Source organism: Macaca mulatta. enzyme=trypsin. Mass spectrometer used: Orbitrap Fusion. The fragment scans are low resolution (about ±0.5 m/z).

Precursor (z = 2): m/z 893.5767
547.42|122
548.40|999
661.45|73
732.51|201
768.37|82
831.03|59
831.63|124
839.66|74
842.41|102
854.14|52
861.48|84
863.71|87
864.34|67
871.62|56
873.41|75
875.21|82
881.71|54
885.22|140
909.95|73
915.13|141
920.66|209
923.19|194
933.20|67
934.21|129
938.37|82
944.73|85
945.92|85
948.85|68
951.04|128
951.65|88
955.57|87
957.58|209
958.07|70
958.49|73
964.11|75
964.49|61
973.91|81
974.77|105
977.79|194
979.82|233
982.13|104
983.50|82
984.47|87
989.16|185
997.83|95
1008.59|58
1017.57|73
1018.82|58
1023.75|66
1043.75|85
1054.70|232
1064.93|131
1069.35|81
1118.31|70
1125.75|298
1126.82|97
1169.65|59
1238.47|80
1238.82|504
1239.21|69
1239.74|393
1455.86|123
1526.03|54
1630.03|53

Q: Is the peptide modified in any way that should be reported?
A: Yes, it bears a TMTpro tag on the N-terminus and a TMTpro tag on K12.

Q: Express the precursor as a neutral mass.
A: Multiplying (m/z − 1.00728) by 2 gives a neutral mass of 1785.139 Da.

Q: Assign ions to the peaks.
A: 548.40 = y(2), 661.45 = y(3), 732.51 = y(4), 831.63 = y(5), 944.73 = y(6), 1043.75 = y(7), 842.41 = b(6), 955.57 = b(7), 1054.70 = b(8), 1125.75 = b(9), 1238.82 = b(10), 1126.82 = b(9) iso1

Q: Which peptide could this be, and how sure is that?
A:
- [TMTpro]-PVGGQVIVAIPK[TMTpro], probability 0.99

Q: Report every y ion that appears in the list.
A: y2, y3, y4, y5, y6 and y7.